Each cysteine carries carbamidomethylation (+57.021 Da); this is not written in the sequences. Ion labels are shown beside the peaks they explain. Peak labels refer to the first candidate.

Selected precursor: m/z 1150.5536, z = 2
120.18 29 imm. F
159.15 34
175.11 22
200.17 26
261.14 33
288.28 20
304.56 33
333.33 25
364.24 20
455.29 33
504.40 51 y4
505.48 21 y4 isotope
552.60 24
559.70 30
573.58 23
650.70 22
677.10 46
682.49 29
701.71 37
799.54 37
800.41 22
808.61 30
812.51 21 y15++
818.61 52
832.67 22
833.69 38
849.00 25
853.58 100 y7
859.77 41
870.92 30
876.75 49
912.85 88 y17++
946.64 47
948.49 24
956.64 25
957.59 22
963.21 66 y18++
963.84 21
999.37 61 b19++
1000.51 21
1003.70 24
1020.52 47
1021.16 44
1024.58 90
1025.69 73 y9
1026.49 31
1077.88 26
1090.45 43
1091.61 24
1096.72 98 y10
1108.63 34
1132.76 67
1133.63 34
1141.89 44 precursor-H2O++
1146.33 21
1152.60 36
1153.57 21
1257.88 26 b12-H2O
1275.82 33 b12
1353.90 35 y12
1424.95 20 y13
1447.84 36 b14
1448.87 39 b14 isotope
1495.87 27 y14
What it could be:
- LFDTAEQAAEKAGDSYVTVER (very strong, 99%)
PTMs: none | Formula: C99H154N26O37 | Error: -1.8 ppm | Matched intensity: 37% | Bonds covered: 11 of 20 | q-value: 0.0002 | Protein's organism: Methylorubrum extorquens | Order not fixed by the main ion series: L1-D3, A5-E6, E10-K11, G13-D14, S15-V17, T18-V19, E20-R21

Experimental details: Sample from Methylorubrum extorquens PA1. Recorded for this sample: strain: PA1; material: bacterial cells. Protease: trypsin. Mass spectrometer: Orbitrap Fusion. Fragmentation method: HCD. Expect fragment mass errors of up to 0.5 m/z.